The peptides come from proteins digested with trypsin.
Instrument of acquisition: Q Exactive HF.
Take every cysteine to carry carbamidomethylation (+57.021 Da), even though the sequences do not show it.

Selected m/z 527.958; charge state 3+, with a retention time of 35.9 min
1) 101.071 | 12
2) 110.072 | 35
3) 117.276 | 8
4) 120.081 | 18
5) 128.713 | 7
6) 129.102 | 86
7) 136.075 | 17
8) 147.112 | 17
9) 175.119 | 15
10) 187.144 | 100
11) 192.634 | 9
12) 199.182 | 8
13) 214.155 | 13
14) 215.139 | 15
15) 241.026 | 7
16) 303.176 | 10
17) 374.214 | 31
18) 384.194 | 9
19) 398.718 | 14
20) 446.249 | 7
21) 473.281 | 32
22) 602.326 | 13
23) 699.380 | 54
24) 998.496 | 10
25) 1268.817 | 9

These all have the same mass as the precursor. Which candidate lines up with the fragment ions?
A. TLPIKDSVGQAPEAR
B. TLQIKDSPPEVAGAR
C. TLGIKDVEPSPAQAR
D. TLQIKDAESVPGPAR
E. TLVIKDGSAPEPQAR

B; TLQIKDSPPEVAGAR.

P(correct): 99%
Fragment ions: 175.119 y1 | 303.176 y3 | 374.214 y4 | 473.281 y5 | 602.326 y6 | 699.380 y7 | 398.718 y8 2+ | 998.496 y10 | 215.139 b2 | 187.144 a2 | 101.071 Imm-Q